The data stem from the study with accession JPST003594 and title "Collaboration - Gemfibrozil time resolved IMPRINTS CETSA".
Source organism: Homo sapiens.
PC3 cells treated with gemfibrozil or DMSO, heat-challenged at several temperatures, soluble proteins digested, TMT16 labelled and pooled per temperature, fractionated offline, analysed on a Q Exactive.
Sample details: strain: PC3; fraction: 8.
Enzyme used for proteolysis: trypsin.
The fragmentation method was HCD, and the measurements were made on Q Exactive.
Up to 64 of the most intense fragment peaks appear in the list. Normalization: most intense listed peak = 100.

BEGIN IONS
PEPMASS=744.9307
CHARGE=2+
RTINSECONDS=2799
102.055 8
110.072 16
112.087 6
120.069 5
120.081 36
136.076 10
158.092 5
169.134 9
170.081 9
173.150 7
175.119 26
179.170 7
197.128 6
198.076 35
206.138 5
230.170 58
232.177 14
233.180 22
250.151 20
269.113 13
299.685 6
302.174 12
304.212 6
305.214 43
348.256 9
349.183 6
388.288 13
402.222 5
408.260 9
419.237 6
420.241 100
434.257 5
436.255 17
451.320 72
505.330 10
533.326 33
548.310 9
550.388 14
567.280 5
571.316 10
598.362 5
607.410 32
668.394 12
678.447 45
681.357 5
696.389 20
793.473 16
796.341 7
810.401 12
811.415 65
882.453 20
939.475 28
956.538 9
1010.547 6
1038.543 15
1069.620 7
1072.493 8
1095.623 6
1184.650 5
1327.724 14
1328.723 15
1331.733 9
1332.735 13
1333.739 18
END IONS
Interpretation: [+304.2071]-DLYDAGVK[+304.2071]
Assignment confidence: high, 99%
Other possibilities: n/a
Formula: C55[13C]14H111N11[15N]4O20 | Error: -0.8 ppm | Share of listed intensity explained: 51% | Neutral mass: 1487.847 Da | Order not shown by the fragments: none
Peaks accounted for: Imm-Y at 136.076; intact tag at 305.214; b1 at 420.241; y1 at 451.320; a2 at 505.330; b2 at 533.326; y2 at 550.388; y3 at 607.410; a3 at 668.394; y4 at 678.447; b3 at 696.389; y5 at 793.473; b4 at 811.415; b5 at 882.453; b6 at 939.475; y6 at 956.538; a7 at 1010.547; b7 at 1038.543; y7 at 1069.620